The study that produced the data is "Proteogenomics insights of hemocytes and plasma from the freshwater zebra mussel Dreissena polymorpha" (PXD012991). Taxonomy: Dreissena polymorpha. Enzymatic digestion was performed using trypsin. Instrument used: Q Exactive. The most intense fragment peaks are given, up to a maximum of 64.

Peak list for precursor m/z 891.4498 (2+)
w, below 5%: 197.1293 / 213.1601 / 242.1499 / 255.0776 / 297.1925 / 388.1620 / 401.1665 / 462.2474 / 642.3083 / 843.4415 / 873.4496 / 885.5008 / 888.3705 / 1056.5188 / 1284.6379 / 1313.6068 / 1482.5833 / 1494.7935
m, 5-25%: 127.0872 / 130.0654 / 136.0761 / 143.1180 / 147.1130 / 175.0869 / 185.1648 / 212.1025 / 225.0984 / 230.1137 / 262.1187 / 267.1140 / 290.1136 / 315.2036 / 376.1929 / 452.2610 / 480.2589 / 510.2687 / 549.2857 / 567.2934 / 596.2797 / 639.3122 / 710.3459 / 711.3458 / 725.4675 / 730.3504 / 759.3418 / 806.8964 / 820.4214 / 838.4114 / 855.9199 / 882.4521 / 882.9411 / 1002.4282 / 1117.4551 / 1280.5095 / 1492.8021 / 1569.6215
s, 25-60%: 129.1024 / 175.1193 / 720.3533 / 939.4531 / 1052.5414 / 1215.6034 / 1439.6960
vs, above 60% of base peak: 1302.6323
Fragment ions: 175.1193 is y1 +R | 510.2687 is y4 +SFT | 639.3122 is y5 +E | 710.3459 is y6 +A | 838.4114 is y7 +Q | 939.4531 is y8 +T | 1052.5414 is y9 +L | 1215.6034 is y10 +Y | 1302.6323 is y11 +S | 1439.6960 is y12 +H | 720.3533 is y12 2+ | 855.9199 is y15 2+ +TGI | 230.1137 is b3 +ATG | 480.2589 is b5 +IH | 567.2934 is b6 +S | 730.3504 is b7 +Y | 843.4415 is b8 +L | 1284.6379 is y11-H2O | 711.3458 is y12-H2O 2+ | 212.1025 is b3-H2O | 462.2474 is b5-H2O | 549.2857 is b6-H2O | 452.2610 is a5 | 882.4521 is parent-H2O 2+ | 882.9411 is parent-NH3 2+ | 225.0984 is int HS | 388.1620 is int HSY | 136.0761 is imm(Y)
Putative peptide: ATGIHSYLTQAESFTR (probable)
Cleavages seen: 12 of 15
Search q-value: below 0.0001
Order taken from the database: T2-G3, S13-T15